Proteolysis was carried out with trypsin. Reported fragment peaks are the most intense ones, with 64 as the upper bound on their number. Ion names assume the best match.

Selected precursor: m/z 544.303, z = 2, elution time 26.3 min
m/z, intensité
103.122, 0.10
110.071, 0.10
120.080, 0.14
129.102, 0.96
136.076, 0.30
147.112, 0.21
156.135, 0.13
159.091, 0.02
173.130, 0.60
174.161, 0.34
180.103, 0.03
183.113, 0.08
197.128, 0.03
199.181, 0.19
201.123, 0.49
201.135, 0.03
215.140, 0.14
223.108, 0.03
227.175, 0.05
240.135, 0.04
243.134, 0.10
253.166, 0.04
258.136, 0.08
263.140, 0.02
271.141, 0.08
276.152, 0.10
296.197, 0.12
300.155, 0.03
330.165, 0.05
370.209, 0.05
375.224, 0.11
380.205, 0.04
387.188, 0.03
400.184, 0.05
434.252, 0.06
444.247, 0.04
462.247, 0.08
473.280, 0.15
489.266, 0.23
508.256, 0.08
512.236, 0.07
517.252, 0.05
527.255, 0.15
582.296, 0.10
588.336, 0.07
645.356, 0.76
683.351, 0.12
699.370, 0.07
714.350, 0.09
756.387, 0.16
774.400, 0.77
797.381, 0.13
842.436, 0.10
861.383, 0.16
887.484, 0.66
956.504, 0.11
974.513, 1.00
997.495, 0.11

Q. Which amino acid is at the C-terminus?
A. The residue is lysine (K).

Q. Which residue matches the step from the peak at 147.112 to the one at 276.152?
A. The difference is 129.040, which corresponds to glutamate (E), residue mass 129.043.

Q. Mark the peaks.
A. y1 (147.112) | y2 (276.152) | y3 (375.224) | y4 (489.266) | y5 (588.336) | y6 (645.356) | y7 (774.400) | y8 (887.484) | y8^2 (444.247) | y9 (974.513) | b2 (201.123) | y1-H2O (129.102) | y7-H2O (756.387) | y9-H2O (956.504) | b2-H2O (183.113) | b3-H2O (296.197) | a2 (173.130) | LE-CO internal (215.140) | LE internal (243.134) | GVN internal (271.141) | LEG internal (300.155) | SLE internal (330.165) | GVNV internal (370.209) | SLEG internal (387.188) | EGVN internal (400.184)

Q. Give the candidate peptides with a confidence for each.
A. ISLEGVNVEK
Match probability: 0.99
Competing matches: none found

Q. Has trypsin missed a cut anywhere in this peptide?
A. None present.

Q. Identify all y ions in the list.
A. y1, y2, y3, y4, y5, y6, y7, y8 and y9.